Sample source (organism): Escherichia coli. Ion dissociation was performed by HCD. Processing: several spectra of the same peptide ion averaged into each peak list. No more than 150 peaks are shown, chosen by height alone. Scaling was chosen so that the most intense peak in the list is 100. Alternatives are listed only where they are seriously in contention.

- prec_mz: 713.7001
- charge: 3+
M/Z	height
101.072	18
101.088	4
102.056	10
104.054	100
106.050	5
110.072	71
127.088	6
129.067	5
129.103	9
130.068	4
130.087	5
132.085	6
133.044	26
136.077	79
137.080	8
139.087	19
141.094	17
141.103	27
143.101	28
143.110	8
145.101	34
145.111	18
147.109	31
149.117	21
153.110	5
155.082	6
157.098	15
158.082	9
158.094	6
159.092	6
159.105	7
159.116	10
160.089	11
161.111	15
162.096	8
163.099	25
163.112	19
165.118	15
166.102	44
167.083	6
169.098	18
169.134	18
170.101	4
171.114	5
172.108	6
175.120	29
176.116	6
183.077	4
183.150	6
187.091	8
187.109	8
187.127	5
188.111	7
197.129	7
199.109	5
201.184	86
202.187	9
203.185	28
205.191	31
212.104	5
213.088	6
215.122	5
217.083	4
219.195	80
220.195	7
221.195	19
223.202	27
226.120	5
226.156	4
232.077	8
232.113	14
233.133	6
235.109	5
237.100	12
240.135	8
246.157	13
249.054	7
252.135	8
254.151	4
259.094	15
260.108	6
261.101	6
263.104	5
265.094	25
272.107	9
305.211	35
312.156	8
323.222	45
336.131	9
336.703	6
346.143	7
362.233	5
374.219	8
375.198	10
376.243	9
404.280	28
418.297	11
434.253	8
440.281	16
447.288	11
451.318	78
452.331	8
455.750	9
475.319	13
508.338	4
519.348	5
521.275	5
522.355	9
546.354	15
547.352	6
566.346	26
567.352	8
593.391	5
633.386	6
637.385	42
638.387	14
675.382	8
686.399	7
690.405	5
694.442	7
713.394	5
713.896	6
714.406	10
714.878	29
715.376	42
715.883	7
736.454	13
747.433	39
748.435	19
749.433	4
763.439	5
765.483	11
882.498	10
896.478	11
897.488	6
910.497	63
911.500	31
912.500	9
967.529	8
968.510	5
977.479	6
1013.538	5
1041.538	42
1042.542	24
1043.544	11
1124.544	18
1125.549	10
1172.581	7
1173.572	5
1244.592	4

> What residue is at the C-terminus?
Lysine, i.e. K.

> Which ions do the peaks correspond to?
451.318 → y(1) +K(itraq8)
566.346 → y(2) +D
637.385 → y(3) +A
736.454 → y(4) +V
896.478 → y(5) +C(cam)
967.529 → y(6) +A
404.280 → b(1) +(itraq8)-V
475.319 → b(2) +A
546.354 → b(3) +A
633.386 → b(4) +S
690.405 → b(5) +G
747.433 → b(6) +G
910.497 → b(7) +Y
1041.538 → b(8) +M
1172.581 → b(9) +M
882.498 → a(7)
1013.538 → a(8)
104.054 → imm(M)
133.044 → imm(C(cam))
136.077 → imm(Y)
305.211 → cleaved tag
137.080 → imm(Y) iso1
547.352 → b(3) iso1
567.352 → y(2) iso1
638.387 → y(3) iso1
748.435 → b(6) iso1
749.433 → b(6) iso2
897.488 → y(5) iso1
911.500 → b(7) iso1
912.500 → b(7) iso2
1042.542 → b(8) iso1
1043.544 → b(8) iso2
1173.572 → b(9) iso1

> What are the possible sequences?
(itraq8)-VAASGGYMMAC(cam)VADK(itraq8) (confidence 0.99)

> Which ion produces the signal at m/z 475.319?
The ion observed at m/z 475.319 is b(2). It represents the first 2 residues (VA), charge 1+.

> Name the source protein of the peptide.
Probable protease SohB (sohB, P0AG14), residues 175 to 189.